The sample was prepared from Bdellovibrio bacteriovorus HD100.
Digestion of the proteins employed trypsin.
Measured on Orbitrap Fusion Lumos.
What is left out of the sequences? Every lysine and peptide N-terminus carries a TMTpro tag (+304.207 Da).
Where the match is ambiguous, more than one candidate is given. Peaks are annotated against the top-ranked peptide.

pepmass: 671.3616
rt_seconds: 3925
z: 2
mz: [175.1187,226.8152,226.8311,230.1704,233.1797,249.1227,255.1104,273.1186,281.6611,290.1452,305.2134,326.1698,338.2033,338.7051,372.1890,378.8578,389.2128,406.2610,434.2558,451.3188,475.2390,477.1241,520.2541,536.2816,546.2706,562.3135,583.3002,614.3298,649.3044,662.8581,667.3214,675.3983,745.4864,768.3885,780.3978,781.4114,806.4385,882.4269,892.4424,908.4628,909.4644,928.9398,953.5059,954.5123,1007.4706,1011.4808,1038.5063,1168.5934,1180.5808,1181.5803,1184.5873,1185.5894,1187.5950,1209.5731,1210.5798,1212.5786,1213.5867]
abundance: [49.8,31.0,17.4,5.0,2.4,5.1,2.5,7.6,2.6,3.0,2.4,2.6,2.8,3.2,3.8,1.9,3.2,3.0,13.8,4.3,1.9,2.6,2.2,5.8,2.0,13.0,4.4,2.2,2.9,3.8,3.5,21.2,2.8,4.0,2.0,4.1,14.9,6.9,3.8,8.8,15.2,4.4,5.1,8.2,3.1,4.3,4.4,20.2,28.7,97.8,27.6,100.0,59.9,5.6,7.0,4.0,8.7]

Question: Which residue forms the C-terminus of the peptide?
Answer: Arginine (R).

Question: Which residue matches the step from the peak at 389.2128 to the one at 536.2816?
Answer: The two peaks differ by 147.0688; this matches phenylalanine (F), residue mass 147.0684.

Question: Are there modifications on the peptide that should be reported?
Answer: No, there is none to report.

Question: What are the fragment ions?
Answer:
* 175.1187 = y1
* 290.1452 = y2
* 389.2128 = y3
* 536.2816 = y4
* 667.3214 = y5
* 780.3978 = y6
* 908.4628 = y7
* 434.2558 = b1
* 562.3135 = b2
* 675.3983 = b3
* 806.4385 = b4
* 953.5059 = b5
* 273.1186 = y2-NH3
* 372.1890 = y3-NH3
* 649.3044 = y5-H2O
* 406.2610 = a1
* 520.2541 = internal QLMF
* 305.2134 = tag ion

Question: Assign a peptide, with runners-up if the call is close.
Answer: EQLMFVDR (confident)

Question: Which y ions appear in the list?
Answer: y1, y2, y3, y4, y5, y6 and y7.

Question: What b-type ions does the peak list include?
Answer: b1, b2, b3, b4 and b5.

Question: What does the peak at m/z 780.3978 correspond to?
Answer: The ion at m/z 780.3978 is y6, corresponding to the last 6 residues (LMFVDR), charge 1+.